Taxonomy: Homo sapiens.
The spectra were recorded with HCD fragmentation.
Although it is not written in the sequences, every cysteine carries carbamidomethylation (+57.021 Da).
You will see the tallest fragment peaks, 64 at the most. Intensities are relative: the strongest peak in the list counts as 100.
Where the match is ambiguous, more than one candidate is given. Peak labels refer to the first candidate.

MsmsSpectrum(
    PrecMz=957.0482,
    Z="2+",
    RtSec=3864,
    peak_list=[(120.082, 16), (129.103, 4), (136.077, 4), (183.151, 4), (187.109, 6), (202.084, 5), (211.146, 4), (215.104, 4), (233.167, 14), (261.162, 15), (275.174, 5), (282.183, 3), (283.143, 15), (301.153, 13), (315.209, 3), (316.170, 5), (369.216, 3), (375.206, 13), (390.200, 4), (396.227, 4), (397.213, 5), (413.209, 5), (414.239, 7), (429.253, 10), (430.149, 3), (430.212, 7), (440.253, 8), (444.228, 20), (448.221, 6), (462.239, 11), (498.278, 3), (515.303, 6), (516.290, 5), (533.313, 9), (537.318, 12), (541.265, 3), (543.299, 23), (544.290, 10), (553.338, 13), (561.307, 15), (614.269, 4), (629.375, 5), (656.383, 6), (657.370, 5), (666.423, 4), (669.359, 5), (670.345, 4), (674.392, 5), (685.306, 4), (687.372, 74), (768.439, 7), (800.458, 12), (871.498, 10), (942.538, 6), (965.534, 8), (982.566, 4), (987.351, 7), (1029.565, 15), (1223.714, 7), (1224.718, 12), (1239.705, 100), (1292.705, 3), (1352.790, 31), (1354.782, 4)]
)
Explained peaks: y12 (1239.705), y6 (687.372), y13 (1352.790), b5-18 (543.299), b4-18 (444.228), imm F (120.082), b2 (261.162), y10 (1029.565), int(NSV-18) (283.143), b5 (561.307), a2 (233.167), b3 (375.206), int(PISAAL) (553.338), int(NSV) (301.153), y7 (800.458), b4 (462.239), y8 (871.498), a5 (533.313), int(PISAA) (440.253), int(INSV) (414.239), int(SV) (187.109), b6-18 (656.383), y9 (942.538), b6 (674.392), b6-17 (657.370), y6-18 (669.359), y2 (275.174), int(PSLD) (413.209), int(NS) (202.084), y3 (390.200), y1-18 (129.103), int(LP) (211.146), int(LP-28) (183.151), y6-17 (670.345), int(PISA) (369.216), int(ALP) (282.183), int(PSLDQ) (541.265)
Proposed peptides:
#1 FINSVLPISAALPSLDQK 99%
Modifications: none
Chemical formula: C88H145N21O26
Monoisotopic mass: 1912.0670 Da
Intensity explained: 77%
Cleavages seen: 12 of 17
Source protein: Acetylcholinesterase collagenic tail peptide (COLQ, Q9Y215)
Location: 26-43
Species: Homo sapiens
Observed mass: 1912.082 Da
Order not fixed by the main ion series: F1-I2, P7-I8, P13-L15, Q17-K18